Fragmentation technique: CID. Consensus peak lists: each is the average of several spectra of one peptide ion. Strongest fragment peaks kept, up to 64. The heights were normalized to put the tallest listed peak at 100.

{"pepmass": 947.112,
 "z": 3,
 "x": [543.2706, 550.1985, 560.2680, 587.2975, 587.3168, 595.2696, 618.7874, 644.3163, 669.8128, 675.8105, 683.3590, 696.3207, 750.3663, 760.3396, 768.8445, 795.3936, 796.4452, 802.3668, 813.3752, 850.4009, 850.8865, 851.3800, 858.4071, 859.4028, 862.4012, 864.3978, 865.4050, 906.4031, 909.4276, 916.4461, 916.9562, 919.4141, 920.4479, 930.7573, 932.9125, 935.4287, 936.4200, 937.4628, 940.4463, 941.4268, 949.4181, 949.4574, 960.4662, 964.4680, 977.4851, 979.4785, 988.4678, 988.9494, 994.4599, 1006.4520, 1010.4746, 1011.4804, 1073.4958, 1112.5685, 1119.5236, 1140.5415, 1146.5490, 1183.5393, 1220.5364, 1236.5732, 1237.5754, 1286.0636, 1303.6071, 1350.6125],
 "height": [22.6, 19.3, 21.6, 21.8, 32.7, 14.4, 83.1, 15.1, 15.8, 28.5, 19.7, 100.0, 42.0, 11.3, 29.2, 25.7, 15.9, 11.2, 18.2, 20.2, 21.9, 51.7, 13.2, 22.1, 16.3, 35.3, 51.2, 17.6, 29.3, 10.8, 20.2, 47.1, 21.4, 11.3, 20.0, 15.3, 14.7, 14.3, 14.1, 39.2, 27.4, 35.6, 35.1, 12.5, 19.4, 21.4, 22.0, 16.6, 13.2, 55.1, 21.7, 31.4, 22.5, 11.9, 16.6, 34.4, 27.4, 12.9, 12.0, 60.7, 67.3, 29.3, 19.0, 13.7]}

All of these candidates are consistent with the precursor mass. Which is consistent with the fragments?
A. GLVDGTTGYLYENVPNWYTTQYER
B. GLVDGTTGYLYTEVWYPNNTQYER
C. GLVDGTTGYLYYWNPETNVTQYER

C (GLVDGTTGYLYYWNPETNVTQYER). The number of matched b and y ions is 11 for A, 9 for B and 16 for C.

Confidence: very strong, 99%
Peak annotations:
595.2696: y4
696.3207: y5
795.3936: y6
909.4276: y7
1010.4746: y8
1236.5732: y10
618.7874: y10++
1350.6125: y11
675.8105: y11++
768.8445: y12++
543.2706: b6
644.3163: b7
864.3978: b9
977.4851: b10
1140.5415: b11
1303.6071: b12
760.3396: y12-NH3++
941.4268: precursor-NH3+++
1237.5754: y10 13C